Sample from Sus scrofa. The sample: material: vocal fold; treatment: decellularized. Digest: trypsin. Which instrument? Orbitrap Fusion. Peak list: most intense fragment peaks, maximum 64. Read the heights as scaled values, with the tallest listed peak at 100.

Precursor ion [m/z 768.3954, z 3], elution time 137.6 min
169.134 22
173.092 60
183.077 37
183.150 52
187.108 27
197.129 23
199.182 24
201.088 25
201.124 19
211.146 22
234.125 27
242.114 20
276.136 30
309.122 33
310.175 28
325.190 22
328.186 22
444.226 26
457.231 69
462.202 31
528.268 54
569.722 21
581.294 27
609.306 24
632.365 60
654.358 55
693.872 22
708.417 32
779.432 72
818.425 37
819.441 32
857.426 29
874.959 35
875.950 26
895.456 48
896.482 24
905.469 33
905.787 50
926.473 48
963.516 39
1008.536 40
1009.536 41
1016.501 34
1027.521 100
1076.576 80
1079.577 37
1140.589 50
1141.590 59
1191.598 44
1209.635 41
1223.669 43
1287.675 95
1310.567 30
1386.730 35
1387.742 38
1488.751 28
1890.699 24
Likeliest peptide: EASGPINFTVFLTM(ox)FGEK(cm)LK
Certainty: uncertain
Other possibilities: EASGPINFTVFLTM(ox)FGEKLK(cm) [outside chance]
The fragments leave the site open.
Observed mass: 2302.164 Da
Explained peaks for the first candidate: 173.092 a2, 183.077 b2-H2O, 201.088 b2, 242.114 internal-SGP, 325.190 internal-PIN, 632.365 y5, 693.872 y11 2+, 779.432 y6, 874.959 y14 2+, 926.473 y7, 963.516 y8-CH4SO, 1008.536 y17 2+, 1016.501 b10, 1027.521 y8, 1140.589 y9, 1141.590 y9 M+1, 1223.669 y10-CH4SO, 1287.675 y10, 1386.730 y11, 1387.742 y11 M+1